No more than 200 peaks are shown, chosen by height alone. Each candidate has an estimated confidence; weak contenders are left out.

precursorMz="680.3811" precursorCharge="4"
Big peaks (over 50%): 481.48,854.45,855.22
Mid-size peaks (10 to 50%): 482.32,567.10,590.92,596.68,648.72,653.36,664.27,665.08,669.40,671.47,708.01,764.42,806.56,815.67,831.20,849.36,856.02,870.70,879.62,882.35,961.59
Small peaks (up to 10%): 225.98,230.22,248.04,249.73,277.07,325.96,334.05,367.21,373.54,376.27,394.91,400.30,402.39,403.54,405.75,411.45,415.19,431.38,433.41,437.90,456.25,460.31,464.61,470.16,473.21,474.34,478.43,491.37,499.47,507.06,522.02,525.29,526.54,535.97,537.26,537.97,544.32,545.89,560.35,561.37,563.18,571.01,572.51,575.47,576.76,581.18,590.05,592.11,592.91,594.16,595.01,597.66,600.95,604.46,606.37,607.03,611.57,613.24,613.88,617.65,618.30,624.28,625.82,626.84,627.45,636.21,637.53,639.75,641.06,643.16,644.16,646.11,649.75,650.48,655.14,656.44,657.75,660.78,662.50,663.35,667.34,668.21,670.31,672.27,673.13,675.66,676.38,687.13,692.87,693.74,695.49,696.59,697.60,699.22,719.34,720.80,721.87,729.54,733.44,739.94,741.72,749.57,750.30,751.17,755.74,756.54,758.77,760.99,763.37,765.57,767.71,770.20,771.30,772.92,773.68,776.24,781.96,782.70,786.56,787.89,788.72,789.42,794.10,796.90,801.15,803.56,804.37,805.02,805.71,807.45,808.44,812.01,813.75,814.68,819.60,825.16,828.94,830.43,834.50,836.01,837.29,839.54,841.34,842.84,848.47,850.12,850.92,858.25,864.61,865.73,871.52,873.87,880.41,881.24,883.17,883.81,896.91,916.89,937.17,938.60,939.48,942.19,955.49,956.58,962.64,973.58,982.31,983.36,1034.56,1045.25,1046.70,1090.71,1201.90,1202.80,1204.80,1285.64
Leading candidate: [TMT6plex]-SRPPC[Carbamidomethyl]QPQFSLTEPMK[TMT6plex]K[TMT6plex] (prob. 0.99)
Modifications: a TMT 6/10/11-plex tag on the N-terminus, carbamidomethylation on C5, a TMT 6/10/11-plex tag on K16 and a TMT 6/10/11-plex tag on K17
Formula: C112[13C]12H203N28[15N]3O32S2
Precursor error: -0.5 ppm
Share of listed intensity explained: 24%
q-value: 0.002
Protein match: BRISC and BRCA1-A complex member 1 (BABAM1, Q9NWV8)
Taxon: Homo sapiens
Neutral mass: 2717.495 Da
Cleavage: one end was not made by the enzyme
Residues the ladder does not order: S1-R2, C5-Q6, P7-Q8, M15-K16
Fragment annotation: 376.27 y1, 473.21 b2, 474.34 b2 M+1, 481.48 y4^2, 545.89 y5^2, 590.92 b8^2, 596.68 y6^2, 664.27 b9^2, 667.34 b4, 708.01 b10^2, 764.42 b11^2, 770.20 y9^2, 781.96 b16^3, 864.61 y3, 870.70 b13-18^2, 879.62 b13^2, 882.35 y11^2, 955.49 b6, 956.58 b6 M+1, 961.59 y4, 962.64 y4 M+1, 1090.71 y5

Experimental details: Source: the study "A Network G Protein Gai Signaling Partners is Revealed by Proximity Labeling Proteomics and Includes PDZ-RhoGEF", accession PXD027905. Origin (species): Homo sapiens. Proteins were subjected to digestion with trypsin. The peptide ions were fragmented by CID; the mass spectrometer was Orbitrap Fusion. Low-resolution MS/MS; allow 0.5 m/z on fragment masses.